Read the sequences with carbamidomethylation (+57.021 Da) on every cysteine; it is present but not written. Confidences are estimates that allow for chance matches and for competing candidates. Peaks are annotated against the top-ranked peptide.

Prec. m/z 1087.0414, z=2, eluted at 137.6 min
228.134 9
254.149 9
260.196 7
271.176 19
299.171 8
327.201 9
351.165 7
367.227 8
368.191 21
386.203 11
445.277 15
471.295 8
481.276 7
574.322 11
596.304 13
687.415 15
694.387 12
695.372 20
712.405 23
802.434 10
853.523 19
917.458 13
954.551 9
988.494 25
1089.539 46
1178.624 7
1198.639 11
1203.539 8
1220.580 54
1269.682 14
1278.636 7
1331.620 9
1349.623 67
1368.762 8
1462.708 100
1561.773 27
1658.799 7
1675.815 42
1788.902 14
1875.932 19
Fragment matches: none made
Match: none found

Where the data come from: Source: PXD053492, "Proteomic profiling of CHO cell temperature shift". This sample is of Cricetulus griseus origin. Conditions of this sample: strain: CHO-K1 (monoclonal antibody producing); material: cells; medium: SFM-II; treatment: 37 °C (no shift). Digestion enzyme: trypsin. Run on Orbitrap Eclipse, fragmented with HCD.